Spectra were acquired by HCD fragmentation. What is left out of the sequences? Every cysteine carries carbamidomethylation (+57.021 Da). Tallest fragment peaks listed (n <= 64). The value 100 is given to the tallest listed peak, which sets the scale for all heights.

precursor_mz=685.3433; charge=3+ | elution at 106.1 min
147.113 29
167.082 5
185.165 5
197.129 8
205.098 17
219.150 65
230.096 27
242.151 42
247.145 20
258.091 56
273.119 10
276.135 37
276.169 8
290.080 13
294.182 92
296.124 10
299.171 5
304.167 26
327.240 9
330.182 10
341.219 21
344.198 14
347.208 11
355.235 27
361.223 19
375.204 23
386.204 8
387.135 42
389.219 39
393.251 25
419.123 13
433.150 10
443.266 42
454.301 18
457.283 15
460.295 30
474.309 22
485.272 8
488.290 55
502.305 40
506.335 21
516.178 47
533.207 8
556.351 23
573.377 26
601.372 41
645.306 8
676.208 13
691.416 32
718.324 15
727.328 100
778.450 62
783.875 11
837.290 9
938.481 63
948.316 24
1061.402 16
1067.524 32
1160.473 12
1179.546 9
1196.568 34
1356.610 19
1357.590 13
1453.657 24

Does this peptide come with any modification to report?
No.

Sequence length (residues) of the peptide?
18 residues in total.

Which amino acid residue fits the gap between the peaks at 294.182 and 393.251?
The step is 99.069; valine (V) has residue mass 99.068 and matches it.

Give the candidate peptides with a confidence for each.
* VFGALLPCEECSGQLVFK (0.99)

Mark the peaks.
m/z 147.113: y1
m/z 197.129: y3 2+
m/z 205.098: int(FG)
m/z 219.150: a2
m/z 230.096: int(PC-CO)
m/z 242.151: int(QL)
m/z 247.145: b2
m/z 258.091: int(PC)
m/z 273.119: int(SGQ)
m/z 276.135: int(FGA)
m/z 276.169: a3
m/z 290.080: int(CE)
m/z 294.182: y2
m/z 299.171: int(GQL)
m/z 304.167: b3
m/z 341.219: int(QLV)
m/z 347.208: a4
m/z 355.235: int(GALL)
m/z 375.204: b4
m/z 386.204: int(SGQL)
m/z 387.135: int(PCE)
m/z 389.219: int(FGAL)
m/z 393.251: y3
m/z 419.123: int(CEE)
m/z 433.150: int(CSGQ)
m/z 460.295: a5
m/z 488.290: b5
m/z 506.335: y4
m/z 516.178: int(PCEE)
m/z 573.377: a6
m/z 601.372: b6
m/z 676.208: int(PCEEC)
m/z 691.416: y6
m/z 718.324: y12-H2O 2+
m/z 727.328: y12 2+
m/z 778.450: y7
m/z 783.875: y13 2+
m/z 938.481: y8
m/z 1067.524: y9
m/z 1179.546: y10-NH3
m/z 1196.568: y10
m/z 1453.657: y12

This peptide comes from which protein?
Poly [ADP-ribose] polymerase 1 (PARP1, P09874), residues 288 to 305.